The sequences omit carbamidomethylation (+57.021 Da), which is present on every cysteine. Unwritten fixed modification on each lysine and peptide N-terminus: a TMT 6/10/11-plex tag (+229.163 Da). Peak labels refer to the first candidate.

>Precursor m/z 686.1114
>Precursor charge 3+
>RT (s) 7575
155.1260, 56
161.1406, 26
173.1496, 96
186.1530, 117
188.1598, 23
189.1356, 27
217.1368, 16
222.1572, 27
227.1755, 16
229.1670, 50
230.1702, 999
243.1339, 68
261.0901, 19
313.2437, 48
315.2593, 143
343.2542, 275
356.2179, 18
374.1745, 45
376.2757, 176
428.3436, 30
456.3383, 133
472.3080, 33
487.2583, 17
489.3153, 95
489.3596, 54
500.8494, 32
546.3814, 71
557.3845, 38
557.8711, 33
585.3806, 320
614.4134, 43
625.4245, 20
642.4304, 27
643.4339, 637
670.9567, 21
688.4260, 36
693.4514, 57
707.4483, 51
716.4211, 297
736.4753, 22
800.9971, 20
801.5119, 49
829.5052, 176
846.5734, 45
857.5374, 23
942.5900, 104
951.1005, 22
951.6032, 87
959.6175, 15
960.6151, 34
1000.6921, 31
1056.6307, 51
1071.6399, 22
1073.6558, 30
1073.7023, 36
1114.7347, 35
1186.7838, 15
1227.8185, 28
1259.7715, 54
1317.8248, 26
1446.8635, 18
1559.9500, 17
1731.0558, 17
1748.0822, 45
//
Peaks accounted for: 376.2757 -> y1, 489.3596 -> y2, 546.3814 -> y3, 643.4339 -> y4, 1000.6921 -> y5, 500.8494 -> y5++, 1114.7347 -> y6, 557.8711 -> y6++, 1227.8185 -> y7, 614.4134 -> y7++, 670.9567 -> y8++, 736.4753 -> y9++, 800.9971 -> y10++, 857.5374 -> y11++, 343.2542 -> b1, 456.3383 -> b2, 585.3806 -> b3, 716.4211 -> b4, 829.5052 -> b5, 942.5900 -> b6, 1056.6307 -> b7, 707.4483 -> b8++, 625.4245 -> y4-H2O, 315.2593 -> a1, 428.3436 -> a2, 557.3845 -> a3, 688.4260 -> a4, 801.5119 -> a5, 227.1755 -> IL internal, 243.1339 -> LE internal, 261.0901 -> EM internal, 374.1745 -> LEM internal, 472.3080 -> NK internal, 487.2583 -> LEMI internal, 230.1702 -> whole tag
Proposed sequence: LLEMILNKPGLK
Probability: 0.99
Modified residues: only the fixed ones
Precursor mass error: +1.2 ppm
Share of listed intensity explained: 78%
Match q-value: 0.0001
From protein: Aldo-keto reductase family 1 member C2 (AKR1C2, P52895)
Taxon: Homo sapiens
Measured neutral mass: 2055.312 Da
Order not shown by the fragments: none

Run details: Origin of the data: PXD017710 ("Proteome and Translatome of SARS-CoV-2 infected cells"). Source organism: Homo sapiens. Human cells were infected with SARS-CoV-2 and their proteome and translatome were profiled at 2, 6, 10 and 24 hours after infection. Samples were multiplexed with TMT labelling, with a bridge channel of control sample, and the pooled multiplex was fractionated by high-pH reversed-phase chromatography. The sample: run type: fraction series; material: cells; fraction: 8. The enzyme used for digestion was trypsin. Measured on Q Exactive HF (HCD).